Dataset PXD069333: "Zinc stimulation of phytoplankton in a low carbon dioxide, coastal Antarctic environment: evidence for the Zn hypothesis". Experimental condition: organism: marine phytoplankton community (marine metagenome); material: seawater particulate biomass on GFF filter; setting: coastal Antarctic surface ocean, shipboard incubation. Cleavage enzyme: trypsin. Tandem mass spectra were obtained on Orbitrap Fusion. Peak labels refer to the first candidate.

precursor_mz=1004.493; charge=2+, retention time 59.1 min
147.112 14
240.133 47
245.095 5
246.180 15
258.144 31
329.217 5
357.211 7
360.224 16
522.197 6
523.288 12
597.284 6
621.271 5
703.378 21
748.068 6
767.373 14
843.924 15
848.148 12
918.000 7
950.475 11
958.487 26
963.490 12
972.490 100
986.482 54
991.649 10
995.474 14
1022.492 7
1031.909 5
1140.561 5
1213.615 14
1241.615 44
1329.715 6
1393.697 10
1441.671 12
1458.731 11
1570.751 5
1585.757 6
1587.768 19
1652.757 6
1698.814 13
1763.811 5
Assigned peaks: [(972.49, "precursor-CH4SO^2"), (986.48, "b9"), (240.13, "b3-H2O"), (1241.62, "b12"), (258.14, "b3"), (958.49, "a9"), (703.38, "y6-CH4SO"), (1587.77, "y14-CH4SO"), (360.22, "y3"), (246.18, "y2"), (1213.62, "a12"), (995.47, "precursor-H2O^2"), (147.11, "y1"), (767.37, "y6"), (523.29, "y4"), (1458.73, "y13-CH4SO"), (1393.70, "y12"), (357.21, "b4"), (1022.49, "y9"), (522.20, "int PM[+15.9949]YN"), (597.28, "b6-H2O"), (245.10, "int PM[+15.9949]"), (1140.56, "b11"), (621.27, "int PM[+15.9949]YNV"), (329.22, "a4")]
Proposed peptide: GTVVEETNRPGTPM[+15.9949]YNVK (secure, 99%)
Modifications: oxidation on M14; Monoisotopic mass: 2006.9731 Da; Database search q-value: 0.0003; Order taken from the database: G1-V3, T7-R9, P10-G11, P13-M14